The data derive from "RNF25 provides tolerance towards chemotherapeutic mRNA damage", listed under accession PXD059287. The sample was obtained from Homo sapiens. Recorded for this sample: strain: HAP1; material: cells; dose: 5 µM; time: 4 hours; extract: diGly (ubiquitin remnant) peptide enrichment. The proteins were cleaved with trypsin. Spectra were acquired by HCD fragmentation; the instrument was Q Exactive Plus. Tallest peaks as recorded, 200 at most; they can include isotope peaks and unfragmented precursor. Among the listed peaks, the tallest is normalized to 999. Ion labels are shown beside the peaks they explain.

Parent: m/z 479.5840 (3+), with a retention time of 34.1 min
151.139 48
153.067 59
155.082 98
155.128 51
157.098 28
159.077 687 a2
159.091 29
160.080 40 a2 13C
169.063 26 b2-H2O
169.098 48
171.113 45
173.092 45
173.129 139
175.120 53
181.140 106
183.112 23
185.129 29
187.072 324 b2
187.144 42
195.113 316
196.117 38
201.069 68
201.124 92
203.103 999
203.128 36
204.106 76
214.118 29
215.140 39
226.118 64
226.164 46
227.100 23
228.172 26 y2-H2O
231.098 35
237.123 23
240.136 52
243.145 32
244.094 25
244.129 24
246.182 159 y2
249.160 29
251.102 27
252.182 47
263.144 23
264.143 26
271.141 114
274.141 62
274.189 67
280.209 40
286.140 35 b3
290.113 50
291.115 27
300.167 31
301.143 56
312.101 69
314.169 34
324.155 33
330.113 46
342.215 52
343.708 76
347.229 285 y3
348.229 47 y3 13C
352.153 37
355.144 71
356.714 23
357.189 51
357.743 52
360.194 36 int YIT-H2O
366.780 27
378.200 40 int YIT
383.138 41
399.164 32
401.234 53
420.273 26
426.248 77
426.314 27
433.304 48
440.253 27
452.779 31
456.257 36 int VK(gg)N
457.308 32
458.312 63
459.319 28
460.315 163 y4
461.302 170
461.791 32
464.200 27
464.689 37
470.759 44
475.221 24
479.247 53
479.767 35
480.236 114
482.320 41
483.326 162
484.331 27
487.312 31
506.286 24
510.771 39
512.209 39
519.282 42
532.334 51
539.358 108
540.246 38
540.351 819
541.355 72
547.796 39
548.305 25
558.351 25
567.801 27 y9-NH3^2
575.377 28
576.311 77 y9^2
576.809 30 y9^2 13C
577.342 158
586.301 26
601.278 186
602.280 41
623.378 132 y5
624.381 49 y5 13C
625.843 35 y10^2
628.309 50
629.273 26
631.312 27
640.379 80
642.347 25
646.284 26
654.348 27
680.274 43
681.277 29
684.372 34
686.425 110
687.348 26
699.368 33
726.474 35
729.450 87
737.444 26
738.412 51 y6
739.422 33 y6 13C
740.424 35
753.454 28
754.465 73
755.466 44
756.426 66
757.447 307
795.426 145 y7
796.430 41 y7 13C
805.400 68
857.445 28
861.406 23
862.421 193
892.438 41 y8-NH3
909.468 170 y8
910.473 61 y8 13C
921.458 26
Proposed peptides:
1) DAVK(gg)NGDYITVK (0.99)
Elemental formula: C62H101N17O22; Precursor error: -0.4 ppm; Bonds covered: 9 of 11; Neutral mass: 1435.730 Da; Order not shown by the fragments: D1-A2, V11-K12